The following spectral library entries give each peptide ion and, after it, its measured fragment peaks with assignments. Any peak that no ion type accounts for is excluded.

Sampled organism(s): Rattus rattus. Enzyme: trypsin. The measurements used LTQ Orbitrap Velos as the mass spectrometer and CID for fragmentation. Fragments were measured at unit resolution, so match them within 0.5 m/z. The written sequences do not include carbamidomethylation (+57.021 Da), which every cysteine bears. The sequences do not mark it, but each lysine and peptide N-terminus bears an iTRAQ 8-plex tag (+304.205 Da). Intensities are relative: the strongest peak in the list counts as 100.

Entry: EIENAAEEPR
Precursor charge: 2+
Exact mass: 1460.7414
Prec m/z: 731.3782
m/e;Height;ion
254.26;8.2;y2-H2O
255.21;15.7;y2-NH3
272.20;100.0;y2
401.34;17.8;y3
434.27;96.1;b1
519.34;11.5;a2
530.32;9.3;y4
547.43;28.3;b2
601.25;12.7;y5
672.38;21.5;y6
676.52;35.1;b3
786.45;57.3;y7
787.51;12.5;y7 M+1
790.43;21.8;b4
791.54;10.8;b4 M+1
861.55;29.2;b5
862.48;9.7;b5 M+1
915.46;59.2;y8
916.54;15.1;y8 M+1
932.54;15.8;b6
1028.57;92.5;y9
1029.52;40.5;y9 M+1
1061.58;36.9;b7
1062.61;20.4;b7 M+1
1190.58;95.1;b8
1191.53;39.6;b8 M+1
Confidence in the match: 99%